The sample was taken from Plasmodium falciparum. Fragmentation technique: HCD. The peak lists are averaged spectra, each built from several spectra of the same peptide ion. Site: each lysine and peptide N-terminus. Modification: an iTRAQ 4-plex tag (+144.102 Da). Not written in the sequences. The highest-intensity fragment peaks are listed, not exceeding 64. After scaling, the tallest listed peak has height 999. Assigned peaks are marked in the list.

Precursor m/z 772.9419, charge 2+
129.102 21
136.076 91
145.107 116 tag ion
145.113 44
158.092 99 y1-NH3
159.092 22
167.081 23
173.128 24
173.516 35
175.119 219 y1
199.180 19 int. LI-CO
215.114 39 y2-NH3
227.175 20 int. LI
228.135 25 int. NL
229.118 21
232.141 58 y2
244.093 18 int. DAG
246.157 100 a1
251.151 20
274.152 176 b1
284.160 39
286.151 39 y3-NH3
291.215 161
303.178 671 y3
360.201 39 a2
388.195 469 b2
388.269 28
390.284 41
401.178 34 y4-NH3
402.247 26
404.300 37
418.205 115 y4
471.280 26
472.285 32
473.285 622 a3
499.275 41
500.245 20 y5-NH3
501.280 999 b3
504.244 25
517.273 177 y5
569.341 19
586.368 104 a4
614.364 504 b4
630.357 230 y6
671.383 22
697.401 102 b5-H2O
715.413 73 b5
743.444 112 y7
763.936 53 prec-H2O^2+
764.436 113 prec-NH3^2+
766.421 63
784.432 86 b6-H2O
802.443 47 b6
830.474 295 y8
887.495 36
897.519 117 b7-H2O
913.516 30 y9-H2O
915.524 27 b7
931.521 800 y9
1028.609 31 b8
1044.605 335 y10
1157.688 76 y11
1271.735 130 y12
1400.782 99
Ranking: {"ENLITSIIVDAGR": 0.99}
Chemical formula: C64[13C]3H117N18[15N]O22 | Explained intensity: 88% | Backbone bonds with an ion: 12 of 12